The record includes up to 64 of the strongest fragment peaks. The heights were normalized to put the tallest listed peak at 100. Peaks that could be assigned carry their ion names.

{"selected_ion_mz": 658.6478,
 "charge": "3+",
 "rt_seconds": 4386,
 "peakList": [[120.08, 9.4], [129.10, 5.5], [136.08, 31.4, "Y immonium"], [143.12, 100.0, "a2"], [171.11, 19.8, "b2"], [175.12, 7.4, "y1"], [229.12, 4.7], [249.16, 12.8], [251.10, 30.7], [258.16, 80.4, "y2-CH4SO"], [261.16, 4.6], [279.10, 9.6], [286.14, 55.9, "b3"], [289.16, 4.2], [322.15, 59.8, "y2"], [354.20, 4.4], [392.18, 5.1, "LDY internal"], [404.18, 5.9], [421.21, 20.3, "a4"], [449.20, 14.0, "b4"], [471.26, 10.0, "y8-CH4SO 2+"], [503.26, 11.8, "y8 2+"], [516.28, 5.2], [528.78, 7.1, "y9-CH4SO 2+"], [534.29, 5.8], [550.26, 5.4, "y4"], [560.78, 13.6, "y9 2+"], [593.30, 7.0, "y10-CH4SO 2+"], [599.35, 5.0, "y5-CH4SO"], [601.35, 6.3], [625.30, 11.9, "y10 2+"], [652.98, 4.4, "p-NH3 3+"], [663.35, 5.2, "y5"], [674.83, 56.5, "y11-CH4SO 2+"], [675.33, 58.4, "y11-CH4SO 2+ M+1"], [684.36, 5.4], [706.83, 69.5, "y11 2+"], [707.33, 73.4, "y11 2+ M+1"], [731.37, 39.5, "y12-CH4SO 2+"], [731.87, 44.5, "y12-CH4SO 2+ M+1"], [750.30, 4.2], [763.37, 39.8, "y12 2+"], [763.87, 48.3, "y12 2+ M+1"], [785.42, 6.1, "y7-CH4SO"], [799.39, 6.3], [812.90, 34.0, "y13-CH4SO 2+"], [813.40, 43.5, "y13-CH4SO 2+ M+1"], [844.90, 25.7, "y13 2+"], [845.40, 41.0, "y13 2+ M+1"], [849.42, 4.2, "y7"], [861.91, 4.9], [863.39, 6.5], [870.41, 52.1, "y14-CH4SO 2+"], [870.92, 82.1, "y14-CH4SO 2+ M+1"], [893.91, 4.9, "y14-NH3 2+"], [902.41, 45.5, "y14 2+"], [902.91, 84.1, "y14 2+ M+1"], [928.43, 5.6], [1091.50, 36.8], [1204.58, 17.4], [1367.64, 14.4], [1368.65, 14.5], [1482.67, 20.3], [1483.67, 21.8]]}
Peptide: GLDYIYEDRGEILDM(+15.99)R [near certain]
Modified residues: oxidation on M15
Monoisotopic mass: 1972.9200 Da
Error: +0.8 ppm
Share of listed intensity explained: 83%
Cleavages seen: 12 of 15
Protein's organism: Pisum sativum

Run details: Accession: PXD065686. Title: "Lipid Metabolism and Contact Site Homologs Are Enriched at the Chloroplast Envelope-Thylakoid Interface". Sample source (organism): Lathyrus oleraceus. Pea chloroplasts were lysed, and membranes were separated on discontinuous then continuous sucrose gradients. Fractions were TCA-precipitated, gel-loaded and digested in-gel with trypsin. Peptides were run by nano-LC-MS/MS on a CSH C18 column with an Orbitrap Eclipse and searched with Mascot. Conditions of this sample: material: chloroplast membrane fraction; extract: sucrose gradient membrane fraction, in-gel tryptic digest. The sample was digested using trypsin. Mass spectrometer used: Orbitrap Eclipse.